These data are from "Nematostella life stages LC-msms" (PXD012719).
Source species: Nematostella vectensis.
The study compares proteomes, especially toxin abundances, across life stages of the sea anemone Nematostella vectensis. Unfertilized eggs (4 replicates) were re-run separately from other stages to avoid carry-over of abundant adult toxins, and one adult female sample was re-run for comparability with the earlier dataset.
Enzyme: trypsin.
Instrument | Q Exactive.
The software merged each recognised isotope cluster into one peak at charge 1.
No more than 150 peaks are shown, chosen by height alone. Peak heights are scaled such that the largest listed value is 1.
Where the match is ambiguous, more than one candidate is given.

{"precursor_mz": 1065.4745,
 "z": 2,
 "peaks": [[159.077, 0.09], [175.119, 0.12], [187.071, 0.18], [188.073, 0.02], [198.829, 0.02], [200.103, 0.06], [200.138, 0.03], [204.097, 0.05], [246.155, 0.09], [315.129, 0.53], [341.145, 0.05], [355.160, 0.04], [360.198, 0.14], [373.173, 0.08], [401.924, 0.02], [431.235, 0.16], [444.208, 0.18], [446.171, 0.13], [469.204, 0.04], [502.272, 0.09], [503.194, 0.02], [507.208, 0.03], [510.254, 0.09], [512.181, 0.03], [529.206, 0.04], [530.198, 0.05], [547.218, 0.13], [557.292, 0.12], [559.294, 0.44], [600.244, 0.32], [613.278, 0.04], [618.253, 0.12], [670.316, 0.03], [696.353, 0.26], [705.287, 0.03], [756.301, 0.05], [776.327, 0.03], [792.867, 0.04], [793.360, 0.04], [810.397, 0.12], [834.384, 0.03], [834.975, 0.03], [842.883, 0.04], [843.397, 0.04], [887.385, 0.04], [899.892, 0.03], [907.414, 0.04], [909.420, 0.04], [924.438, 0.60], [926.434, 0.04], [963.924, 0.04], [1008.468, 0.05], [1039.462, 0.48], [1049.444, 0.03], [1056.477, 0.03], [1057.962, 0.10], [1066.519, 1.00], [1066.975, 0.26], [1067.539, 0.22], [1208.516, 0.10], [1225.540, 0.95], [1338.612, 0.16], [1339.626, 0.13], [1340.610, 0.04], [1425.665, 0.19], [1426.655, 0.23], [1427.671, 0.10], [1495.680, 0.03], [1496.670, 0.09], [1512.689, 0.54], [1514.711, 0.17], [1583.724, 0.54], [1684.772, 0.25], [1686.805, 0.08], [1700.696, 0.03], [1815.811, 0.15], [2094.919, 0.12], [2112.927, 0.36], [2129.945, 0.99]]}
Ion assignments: 175.119: y1, 246.155: y2, 360.198: y3, 431.235: y4, 502.272: y5, 559.294: y6, 696.353: y7, 810.397: y8, 924.438: y9, 1039.462: y10, 1225.540: y11, 613.278: y11^2, 1338.612: y12, 1425.665: y13, 1512.689: y14, 1583.724: y15, 1684.772: y16, 842.883: y16^2, 1815.811: y17, 187.071: b2, 315.129: b3, 446.171: b4, 547.218: b5, 618.253: b6, 705.287: b7, 907.414: y9-NH3, 1208.516: y11-NH3, 1495.680: y14-NH3, 834.384: y16-NH3^2, 899.892: y17-NH3^2, 963.924: y18-NH3^2, 529.206: b5-H2O, 530.198: b5-NH3, 600.244: b6-H2O, 887.385: b9-H2O, 159.077: a2, 1056.477: precursor-H2O^2, 2129.945: precursor, 200.103: internal AQ, 188.073: b2 isotope, 1339.626: y12 isotope
Putative IDs:
* DAQMTASSIWDNNHGAANAR, 99%
PTMs: none
Molecular formula: C86H132N30O32S
Calculated mass: 2128.9345 Da
Explained intensity: 68%
Cleavages seen: 18 of 19
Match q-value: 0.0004
Precursor neutral mass: 2128.934 Da
Order not shown by the fragments: D1-A2